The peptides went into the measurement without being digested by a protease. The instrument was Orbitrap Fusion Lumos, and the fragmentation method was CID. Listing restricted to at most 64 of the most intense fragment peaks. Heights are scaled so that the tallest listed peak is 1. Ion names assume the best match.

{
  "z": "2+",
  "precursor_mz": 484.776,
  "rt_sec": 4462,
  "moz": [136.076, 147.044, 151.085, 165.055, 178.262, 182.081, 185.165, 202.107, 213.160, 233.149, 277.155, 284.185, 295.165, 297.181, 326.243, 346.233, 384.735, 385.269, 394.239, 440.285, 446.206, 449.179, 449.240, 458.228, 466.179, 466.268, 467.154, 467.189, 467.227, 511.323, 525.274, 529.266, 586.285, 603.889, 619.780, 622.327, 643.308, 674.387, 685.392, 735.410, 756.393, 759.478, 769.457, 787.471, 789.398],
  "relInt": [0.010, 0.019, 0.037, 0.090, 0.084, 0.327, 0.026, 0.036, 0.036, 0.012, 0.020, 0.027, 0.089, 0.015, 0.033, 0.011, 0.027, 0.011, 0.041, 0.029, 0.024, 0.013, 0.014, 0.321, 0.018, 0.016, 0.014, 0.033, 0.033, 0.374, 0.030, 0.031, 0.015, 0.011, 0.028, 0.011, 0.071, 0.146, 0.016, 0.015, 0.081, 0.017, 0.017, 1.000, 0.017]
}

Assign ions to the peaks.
{"182.081": "y1", "295.165": "y2", "458.228": "y3", "529.266": "y4", "586.285": "y5", "643.308": "y6", "756.393": "y7", "213.160": "b2", "326.243": "b3", "440.285": "b5", "511.323": "b6", "674.387": "b7", "787.471": "b8", "277.155": "y2-H2O", "769.457": "b8-H2O", "185.165": "a2", "759.478": "a8", "136.076": "immonium Y"}

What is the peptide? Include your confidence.
- VILGGAYLY	0.99

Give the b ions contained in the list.
b2, b3, b5, b6, b7 and b8.

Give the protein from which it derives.
Integral membrane protein 2B (ITM2B, Q9Y287), residues 68 to 76.

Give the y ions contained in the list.
y1, y2, y3, y4, y5, y6 and y7.